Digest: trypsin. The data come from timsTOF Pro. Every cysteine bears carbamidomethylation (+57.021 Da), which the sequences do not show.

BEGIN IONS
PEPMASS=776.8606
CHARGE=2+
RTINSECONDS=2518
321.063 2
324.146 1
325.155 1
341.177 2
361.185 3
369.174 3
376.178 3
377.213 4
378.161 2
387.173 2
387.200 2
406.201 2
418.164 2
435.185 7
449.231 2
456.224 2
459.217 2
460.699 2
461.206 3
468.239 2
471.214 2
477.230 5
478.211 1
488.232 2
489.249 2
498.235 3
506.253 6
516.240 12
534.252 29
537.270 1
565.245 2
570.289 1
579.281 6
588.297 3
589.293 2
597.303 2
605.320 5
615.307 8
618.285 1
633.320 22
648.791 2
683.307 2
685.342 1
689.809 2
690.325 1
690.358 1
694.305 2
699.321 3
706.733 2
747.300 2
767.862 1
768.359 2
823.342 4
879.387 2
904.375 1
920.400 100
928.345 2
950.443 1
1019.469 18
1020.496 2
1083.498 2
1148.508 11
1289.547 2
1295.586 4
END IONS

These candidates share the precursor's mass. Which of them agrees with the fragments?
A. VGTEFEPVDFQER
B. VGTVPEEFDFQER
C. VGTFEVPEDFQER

C, VGTFEVPEDFQER. b and y ions matched in the spectrum: 5 for A, 3 for B and 9 for C.

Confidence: 0.99
What each peak is:
mz,ion
579.28,y4
694.31,y5
823.34,y6
920.40,y7
460.70,y7++
1019.47,y8
1148.51,y9
1295.59,y10
534.25,b5
633.32,b6
689.81,y11-H2O++
387.20,b4-H2O
516.24,b5-H2O
615.31,b6-H2O
506.25,a5
605.32,a6
767.86,precursor-H2O++
768.36,precursor-NH3++
378.16,internal-TFE
435.19,internal-GTFE
477.23,internal-TFEV